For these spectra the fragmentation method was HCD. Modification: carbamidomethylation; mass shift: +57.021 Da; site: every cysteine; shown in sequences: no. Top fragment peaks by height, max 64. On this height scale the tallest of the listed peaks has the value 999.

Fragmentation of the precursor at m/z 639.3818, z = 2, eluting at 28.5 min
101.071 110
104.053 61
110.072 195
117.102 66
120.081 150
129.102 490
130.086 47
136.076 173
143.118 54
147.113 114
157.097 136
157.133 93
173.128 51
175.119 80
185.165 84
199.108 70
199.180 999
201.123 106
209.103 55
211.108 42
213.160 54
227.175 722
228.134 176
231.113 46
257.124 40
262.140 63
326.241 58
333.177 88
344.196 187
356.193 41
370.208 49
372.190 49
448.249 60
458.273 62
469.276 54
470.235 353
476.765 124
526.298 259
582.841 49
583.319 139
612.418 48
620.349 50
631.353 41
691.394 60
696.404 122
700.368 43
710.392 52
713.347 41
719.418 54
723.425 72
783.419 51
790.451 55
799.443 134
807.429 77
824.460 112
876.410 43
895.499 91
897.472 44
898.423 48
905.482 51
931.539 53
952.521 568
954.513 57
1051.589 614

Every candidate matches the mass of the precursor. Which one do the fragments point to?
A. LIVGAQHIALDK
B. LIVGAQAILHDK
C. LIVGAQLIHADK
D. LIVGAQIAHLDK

C; LIVGAQLIHADK. Matches among the b and y ions: 14 for A, 13 for B, 16 for C and 14 for D.

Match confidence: confident, 99%
Peak annotations:
m/z 147.113: y1
m/z 262.140: y2
m/z 333.177: y3
m/z 470.235: y4
m/z 583.319: y5
m/z 696.404: y6
m/z 824.460: y7
m/z 895.499: y8
m/z 448.249: y8^2
m/z 952.521: y9
m/z 476.765: y9^2
m/z 1051.589: y10
m/z 526.298: y10^2
m/z 582.841: y11^2
m/z 227.175: b2
m/z 326.241: b3
m/z 129.102: y1-18
m/z 130.086: y1-17
m/z 807.429: y7-17
m/z 199.180: a2
m/z 157.097: internal-VG
m/z 185.165: internal-IV-28
m/z 209.103: internal-HA
m/z 213.160: internal-IV
m/z 228.134: internal-VGA
m/z 257.124: internal-GAQ
m/z 356.193: internal-VGAQ
m/z 370.208: internal-GAQL
m/z 101.071: imm(Q)
m/z 110.072: imm(H)